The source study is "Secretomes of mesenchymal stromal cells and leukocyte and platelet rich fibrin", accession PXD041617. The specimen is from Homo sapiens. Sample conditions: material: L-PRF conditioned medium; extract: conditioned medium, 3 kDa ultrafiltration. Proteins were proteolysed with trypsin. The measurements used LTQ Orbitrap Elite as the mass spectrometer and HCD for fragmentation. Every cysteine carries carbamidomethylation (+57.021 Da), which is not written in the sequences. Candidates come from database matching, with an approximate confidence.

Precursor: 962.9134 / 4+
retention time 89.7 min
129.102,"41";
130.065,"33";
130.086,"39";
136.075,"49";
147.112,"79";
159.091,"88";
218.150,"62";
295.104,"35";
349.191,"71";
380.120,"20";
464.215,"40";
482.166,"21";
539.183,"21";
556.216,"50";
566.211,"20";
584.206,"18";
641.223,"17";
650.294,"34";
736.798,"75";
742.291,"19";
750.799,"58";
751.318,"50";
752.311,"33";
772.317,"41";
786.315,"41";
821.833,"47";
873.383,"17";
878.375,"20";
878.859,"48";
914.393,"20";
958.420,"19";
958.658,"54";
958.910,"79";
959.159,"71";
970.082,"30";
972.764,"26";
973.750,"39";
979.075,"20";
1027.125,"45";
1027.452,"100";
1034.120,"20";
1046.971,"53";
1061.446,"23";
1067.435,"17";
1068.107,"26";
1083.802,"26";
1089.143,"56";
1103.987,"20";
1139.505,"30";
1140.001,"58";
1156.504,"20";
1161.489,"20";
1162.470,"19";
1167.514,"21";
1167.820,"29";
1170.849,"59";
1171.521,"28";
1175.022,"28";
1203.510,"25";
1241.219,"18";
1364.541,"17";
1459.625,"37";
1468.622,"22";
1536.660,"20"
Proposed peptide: [-18.0106]-EDGGGWWYNRCHAANPNGRYYWGGQYTWDMAK 35%
Precursor neutral mass: 3847.624 Da
Fragment assignments:
129.102,"41" "y1-18";
130.065,"33" "?";
130.086,"39" "y1-17";
136.075,"49" "imm. Y";
147.112,"79" "y1";
159.091,"88" "imm. W";
218.150,"62" "y2";
295.104,"35" "?";
349.191,"71" "y3";
380.120,"20" "b5-18";
464.215,"40" "y4";
482.166,"21" "?";
539.183,"21" "?";
556.216,"50" "a6";
566.211,"20" "?";
584.206,"18" "b6";
641.223,"17" "?";
650.294,"34" "y5";
736.798,"75" "?";
742.291,"19" "b12-17^2";
750.799,"58" "b12^2";
751.318,"50" "?";
752.311,"33" "?";
772.317,"41" "?";
786.315,"41" "b13^2";
821.833,"47" "b14^2";
873.383,"17" "?";
878.375,"20" "?";
878.859,"48" "b15^2";
914.393,"20" "y7";
958.420,"19" "p-18^4";
958.658,"54" "p-17^4";
958.910,"79" "p-17^4 13C";
959.159,"71" "p-17^4 13C2";
970.082,"30" "?";
972.764,"26" "y24^3";
973.750,"39" "?";
979.075,"20" "b25^3";
1027.125,"45" "y25^3";
1027.452,"100" "y25^3 13C";
1034.120,"20" "?";
1046.971,"53" "y17^2";
1061.446,"23" "?";
1067.435,"17" "?";
1068.107,"26" "?";
1083.802,"26" "?";
1089.143,"56" "y26^3";
1103.987,"20" "y18^2";
1139.505,"30" "y19^2";
1140.001,"58" "y19^2 13C";
1156.504,"20" "y10";
1161.489,"20" "?";
1162.470,"19" "?";
1167.514,"21" "?";
1167.820,"29" "?";
1170.849,"59" "?";
1171.521,"28" "?";
1175.022,"28" "y20^2";
1203.510,"25" "b10";
1241.219,"18" "?";
1364.541,"17" "?";
1459.625,"37" "b25-17^2";
1468.622,"22" "?";
1536.660,"20" "?"